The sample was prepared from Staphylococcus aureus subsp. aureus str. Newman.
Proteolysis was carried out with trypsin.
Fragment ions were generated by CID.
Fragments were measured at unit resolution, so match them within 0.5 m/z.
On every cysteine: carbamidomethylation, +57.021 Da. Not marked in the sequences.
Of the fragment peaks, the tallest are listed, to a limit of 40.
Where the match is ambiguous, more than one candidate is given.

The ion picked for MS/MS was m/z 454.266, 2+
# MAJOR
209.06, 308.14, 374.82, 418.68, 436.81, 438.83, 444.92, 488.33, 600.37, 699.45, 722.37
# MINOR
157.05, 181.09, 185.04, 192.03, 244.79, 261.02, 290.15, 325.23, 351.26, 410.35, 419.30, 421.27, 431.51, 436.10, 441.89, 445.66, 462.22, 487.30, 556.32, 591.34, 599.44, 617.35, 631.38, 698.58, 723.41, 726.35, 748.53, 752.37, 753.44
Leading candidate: AHVIFGGAK(+8.01) (99%)
Modified residues: a heavy SILAC label on K9 | Monoisotopic mass: 906.5167 Da | Intensity explained: 48% | Bonds covered: 5 of 8 | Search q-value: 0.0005 | Organism: Staphylococcus aureus | Residues whose order the peaks leave open: F5-A8
Peak annotations: a(2) = 181.09; b(2) = 209.06; b(3)-H2O = 290.15; b(3) = 308.14; y(8) 2+ = 418.68; b(4) = 421.27; prec-H2O 2+ = 444.92; y(5) = 487.30; y(6) = 600.37; y(7) = 699.45; b(8) = 753.44